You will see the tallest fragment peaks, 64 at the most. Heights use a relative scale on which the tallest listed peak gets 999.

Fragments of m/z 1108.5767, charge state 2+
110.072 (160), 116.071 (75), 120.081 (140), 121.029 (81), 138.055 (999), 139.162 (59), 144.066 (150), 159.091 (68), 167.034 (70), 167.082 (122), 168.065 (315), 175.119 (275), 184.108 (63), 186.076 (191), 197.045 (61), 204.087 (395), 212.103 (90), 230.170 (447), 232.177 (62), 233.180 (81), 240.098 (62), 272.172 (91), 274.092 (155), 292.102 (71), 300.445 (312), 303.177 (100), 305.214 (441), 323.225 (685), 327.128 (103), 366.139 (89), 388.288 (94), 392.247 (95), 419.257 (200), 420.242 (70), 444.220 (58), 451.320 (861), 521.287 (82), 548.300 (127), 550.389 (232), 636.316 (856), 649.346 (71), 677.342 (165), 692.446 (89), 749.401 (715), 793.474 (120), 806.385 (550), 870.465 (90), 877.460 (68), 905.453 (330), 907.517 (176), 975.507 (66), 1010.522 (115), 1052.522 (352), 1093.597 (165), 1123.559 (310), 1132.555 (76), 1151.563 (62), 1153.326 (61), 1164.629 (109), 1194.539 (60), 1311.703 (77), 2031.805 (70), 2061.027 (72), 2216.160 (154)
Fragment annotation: 451.320 -> y1 +K[TMTpro]; 550.389 -> y2 +V; 793.474 -> y4 +NE; 907.517 -> y5 +N; 1093.597 -> y6 +W; 1164.629 -> y7 +A; 1311.703 -> y8 +F; 419.257 -> b1 +[TMTpro]-N; 548.300 -> b2 +E; 677.342 -> b3 +E; 806.385 -> b4 +E; 905.453 -> b5 +V; 1052.522 -> b6 +F; 1123.559 -> b7 +A; 649.346 -> a3; 877.460 -> a5; 2216.160 -> p; 120.081 -> F immonium; 159.091 -> W immonium; 305.214 -> whole tag
Rank 1: [TMTpro]-NEEEVFAWNNEVK[TMTpro] (0.99)
PTMs: a TMTpro tag on the N-terminus and a TMTpro tag on K13
Chemical formula: C87[13C]14H152N20[15N]4O31
Share of listed intensity explained: 37%
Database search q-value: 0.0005
Source protein: Alpha-aminoadipic semialdehyde dehydrogenase (ALDH7A1, P49419)
Location: 440-452
Species: Homo sapiens
Measured neutral mass: 2215.139 Da
Stretches of unproven order: N10-E11

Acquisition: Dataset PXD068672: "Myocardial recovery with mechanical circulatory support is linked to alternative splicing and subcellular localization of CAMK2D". Sample: Homo sapiens. Experimental condition: material: left ventricular myocardium. The peptides come from proteins digested with trypsin. The mass spectrometer used for acquisition was Q Exactive HF-X. These are deconvoluted peaks, so an ion of higher charge, the precursor included, can appear at its 1+ m/z.